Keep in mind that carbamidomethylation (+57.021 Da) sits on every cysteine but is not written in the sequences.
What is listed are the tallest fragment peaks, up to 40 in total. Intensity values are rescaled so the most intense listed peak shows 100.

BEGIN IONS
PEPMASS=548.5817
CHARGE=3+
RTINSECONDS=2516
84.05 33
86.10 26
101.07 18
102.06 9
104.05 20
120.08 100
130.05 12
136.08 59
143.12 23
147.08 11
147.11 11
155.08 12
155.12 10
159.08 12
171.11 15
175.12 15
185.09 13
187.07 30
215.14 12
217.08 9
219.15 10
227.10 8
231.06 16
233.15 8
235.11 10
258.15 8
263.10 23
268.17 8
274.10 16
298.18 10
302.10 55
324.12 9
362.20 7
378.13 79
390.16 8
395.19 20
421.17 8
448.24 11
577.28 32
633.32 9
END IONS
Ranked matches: {"SGESEVYQMGDVSQK": "90%"}
Elemental formula: C67H106N18O28S | Precursor mass error: +5.4 ppm | Backbone bonds with an ion: 4 of 14 | Species: Felis catus | Residues the ladder does not order: S1-E3, S4-M9, G10-V12, S13-Q14
Matched peaks: 136.08 -> Y immonium, 84.05 -> E-H2O immonium, 104.05 -> M immonium, 101.07 -> Q immonium, 274.10 -> b3, 147.11 -> y1, 633.32 -> y6, 102.06 -> E immonium, 258.15 -> y2-NH3, 362.20 -> y3

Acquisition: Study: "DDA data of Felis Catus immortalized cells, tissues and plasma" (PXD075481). The sample under study is from Felis catus. Sample details: material: brain tissue; health: healthy. enzyme=trypsin. How were the spectra acquired? On Q Exactive HF, using HCD.